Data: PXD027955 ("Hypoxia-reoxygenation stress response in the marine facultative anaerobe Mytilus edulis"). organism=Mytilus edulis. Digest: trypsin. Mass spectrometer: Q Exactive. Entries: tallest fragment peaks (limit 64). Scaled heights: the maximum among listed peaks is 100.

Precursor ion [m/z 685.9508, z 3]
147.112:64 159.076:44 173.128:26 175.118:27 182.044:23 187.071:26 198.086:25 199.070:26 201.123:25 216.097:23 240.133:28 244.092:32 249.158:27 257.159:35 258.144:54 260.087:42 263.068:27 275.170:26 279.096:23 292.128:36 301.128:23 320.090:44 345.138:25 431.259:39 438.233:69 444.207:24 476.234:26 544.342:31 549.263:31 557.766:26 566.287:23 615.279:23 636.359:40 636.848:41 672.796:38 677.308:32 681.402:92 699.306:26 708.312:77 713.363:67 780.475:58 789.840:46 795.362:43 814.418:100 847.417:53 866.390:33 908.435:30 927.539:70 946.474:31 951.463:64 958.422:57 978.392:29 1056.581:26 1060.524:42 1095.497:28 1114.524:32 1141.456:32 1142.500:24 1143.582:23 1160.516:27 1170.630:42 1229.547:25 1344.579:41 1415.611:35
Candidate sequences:
1) ASGDM[+15.9949]YADDYHTFQYQK (prob. 99%)
Modifications: oxidation on M5
Formula: C90H122N22O32S
Calculated mass: 2054.8316 Da
Explained intensity: 47%
Cleavages seen: 13 of 16
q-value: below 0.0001
Protein match: Glucosidase II subunit alpha (MEDL_10364, A0A8S3QER1)
Neutral mass: 2054.831 Da
Peak assignments: 147.112 = y1, 159.076 = b2, 187.071 = AD internal, 198.086 = b3-H2O, 216.097 = b3, 257.159 = y2-H2O, 258.144 = y2-NH3, 260.087 = SGD internal, 263.068 = DM[+15.9949] internal, 275.170 = y2, 279.096 = DY internal, 292.128 = QY internal, 301.128 = YH internal, 320.090 = GDM[+15.9949] internal, 438.233 = y3, 476.234 = y7²⁺, 549.263 = y4-NH3, 557.766 = y8²⁺, 566.287 = y4, 615.279 = y9²⁺, 672.796 = y10²⁺, 699.306 = y11-H2O²⁺, 708.312 = y11²⁺, 713.363 = y5, 789.840 = y12²⁺, 951.463 = y7, 1114.524 = y8, 1229.547 = y9, 1344.579 = y10, 1415.611 = y11